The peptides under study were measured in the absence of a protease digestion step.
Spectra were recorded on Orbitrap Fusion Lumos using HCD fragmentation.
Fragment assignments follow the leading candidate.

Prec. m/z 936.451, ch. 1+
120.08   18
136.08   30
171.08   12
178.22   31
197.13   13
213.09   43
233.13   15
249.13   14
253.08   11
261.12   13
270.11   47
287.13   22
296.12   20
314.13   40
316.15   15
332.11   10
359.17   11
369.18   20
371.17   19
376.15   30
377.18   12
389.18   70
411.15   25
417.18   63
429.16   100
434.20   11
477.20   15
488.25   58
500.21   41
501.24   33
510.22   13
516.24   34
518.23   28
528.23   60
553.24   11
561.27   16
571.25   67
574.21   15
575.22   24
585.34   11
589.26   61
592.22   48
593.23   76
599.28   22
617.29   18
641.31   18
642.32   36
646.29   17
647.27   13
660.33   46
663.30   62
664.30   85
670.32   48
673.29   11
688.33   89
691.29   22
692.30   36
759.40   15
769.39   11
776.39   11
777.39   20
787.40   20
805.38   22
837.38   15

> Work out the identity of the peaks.
688.33 (b7) | 488.25 (a5) | 670.32 (b7-18) | 660.33 (a7) | 516.24 (b5) | 599.28 (b6-18) | 787.40 (b8) | 369.18 (b4) | 120.08 (imm(F)) | 617.29 (b6) | 759.40 (a8) | 837.38 (y8) | 249.13 (y2) | 197.13 (b2) | 769.39 (b8-18)

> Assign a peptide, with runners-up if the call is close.
* VPDGFTAVM | 0.99